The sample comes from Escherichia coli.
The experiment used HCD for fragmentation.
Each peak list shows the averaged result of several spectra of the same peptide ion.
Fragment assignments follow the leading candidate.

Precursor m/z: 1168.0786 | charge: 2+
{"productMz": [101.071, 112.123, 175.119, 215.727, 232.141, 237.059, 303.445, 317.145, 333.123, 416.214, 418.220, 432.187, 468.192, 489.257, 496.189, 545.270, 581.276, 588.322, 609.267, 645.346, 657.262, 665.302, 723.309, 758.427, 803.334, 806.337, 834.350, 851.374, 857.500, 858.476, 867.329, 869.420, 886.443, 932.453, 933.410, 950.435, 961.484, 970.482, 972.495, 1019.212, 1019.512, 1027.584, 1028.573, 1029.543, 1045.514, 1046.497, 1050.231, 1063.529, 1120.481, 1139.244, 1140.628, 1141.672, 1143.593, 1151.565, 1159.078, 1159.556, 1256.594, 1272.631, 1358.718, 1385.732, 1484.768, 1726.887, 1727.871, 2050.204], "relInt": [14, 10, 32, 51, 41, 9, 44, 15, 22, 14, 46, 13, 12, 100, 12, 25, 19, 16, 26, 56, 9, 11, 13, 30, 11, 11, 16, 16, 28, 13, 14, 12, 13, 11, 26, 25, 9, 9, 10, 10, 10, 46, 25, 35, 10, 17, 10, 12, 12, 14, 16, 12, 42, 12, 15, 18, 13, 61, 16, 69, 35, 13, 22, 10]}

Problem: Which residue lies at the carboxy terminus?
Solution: Arginine, R.

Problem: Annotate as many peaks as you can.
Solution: y1 +R (175.119), y2 +G (232.141), y3 +W (418.220), y4 +A (489.257), y5 +V (588.322), y6 +G (645.346), y7 +L (758.427), y8 +V (857.500), y10 +GD (1029.543), y11 +N (1143.593), y12 +E (1272.631), y13 +I (1385.732), y14 +V (1484.768), y16 +NQ (1726.887), b4 (333.123), b5 +Y (496.189), b6 +L (609.267), b7 +N (723.309), b8 +Q (851.374), b9 +V (950.435), b10 +I (1063.529), b5-CH4SO (432.187), b6-CH4SO (545.270), b8-NH3 (834.350), b9-CH4SO (886.443), b9-H2O (932.453), b9-NH3 (933.410), b10-H2O (1045.514), b10-NH3 (1046.497), a2 (101.071), a5 (468.192), a6 (581.276), precursor-H2O^2 (1159.078), precursor-NH3^2 (1159.556), y16 iso1 (1727.871)

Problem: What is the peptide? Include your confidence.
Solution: AGGM[+15.9949]YLNQVIENGDVLGVAWGR
Probability: 99%